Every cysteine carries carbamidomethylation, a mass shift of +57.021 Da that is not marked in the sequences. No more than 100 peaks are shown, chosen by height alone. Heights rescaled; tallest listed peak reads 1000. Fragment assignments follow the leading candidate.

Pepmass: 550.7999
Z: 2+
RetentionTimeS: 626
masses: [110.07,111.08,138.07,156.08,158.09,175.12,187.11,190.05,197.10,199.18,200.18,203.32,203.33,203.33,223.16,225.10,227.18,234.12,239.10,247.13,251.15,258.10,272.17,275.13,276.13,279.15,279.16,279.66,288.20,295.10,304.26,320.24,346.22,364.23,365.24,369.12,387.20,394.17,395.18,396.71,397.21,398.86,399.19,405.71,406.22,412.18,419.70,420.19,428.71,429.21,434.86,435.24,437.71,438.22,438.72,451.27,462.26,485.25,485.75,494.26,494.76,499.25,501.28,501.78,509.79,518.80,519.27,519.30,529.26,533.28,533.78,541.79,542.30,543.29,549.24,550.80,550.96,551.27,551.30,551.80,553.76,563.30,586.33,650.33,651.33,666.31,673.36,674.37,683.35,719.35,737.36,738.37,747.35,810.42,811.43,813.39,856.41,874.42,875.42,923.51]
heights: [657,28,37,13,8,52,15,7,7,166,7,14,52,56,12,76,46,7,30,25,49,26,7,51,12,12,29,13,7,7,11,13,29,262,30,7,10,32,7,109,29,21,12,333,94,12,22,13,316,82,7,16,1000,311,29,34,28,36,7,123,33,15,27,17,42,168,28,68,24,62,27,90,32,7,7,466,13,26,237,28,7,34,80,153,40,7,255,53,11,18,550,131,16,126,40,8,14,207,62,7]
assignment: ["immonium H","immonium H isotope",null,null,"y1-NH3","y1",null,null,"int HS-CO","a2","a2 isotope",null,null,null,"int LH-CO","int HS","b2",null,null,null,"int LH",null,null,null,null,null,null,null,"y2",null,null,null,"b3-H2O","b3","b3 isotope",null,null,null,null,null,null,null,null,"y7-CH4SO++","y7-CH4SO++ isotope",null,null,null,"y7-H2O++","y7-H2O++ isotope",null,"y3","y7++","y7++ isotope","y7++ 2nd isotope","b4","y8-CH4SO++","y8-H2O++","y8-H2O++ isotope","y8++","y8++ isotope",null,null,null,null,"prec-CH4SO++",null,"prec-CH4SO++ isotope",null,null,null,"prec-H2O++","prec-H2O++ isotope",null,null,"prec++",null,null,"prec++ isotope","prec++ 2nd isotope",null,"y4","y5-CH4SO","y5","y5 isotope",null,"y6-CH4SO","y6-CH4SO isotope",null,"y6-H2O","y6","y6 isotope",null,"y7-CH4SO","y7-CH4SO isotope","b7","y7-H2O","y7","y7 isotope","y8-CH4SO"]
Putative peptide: LLHSSQM(ox)LR, 99%
Molecular formula: C46H81N15O14S | Theoretical neutral mass: 1099.5808 Da | Precursor error: +4.0 ppm | Intensity explained: 86% | Backbone bonds with an ion: 8 of 8 | Taxon: Homo sapiens | Residues the ladder does not order: none

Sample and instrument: Source organism: Homo sapiens. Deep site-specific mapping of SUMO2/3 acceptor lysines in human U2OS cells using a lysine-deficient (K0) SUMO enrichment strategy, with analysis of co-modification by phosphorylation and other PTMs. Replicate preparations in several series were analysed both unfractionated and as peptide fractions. Experimental condition: strain: U2OS; material: cells; method: Q Exactive HF; fraction: F5. The proteins had been digested by trypsin. The technique used to fragment the peptides was HCD.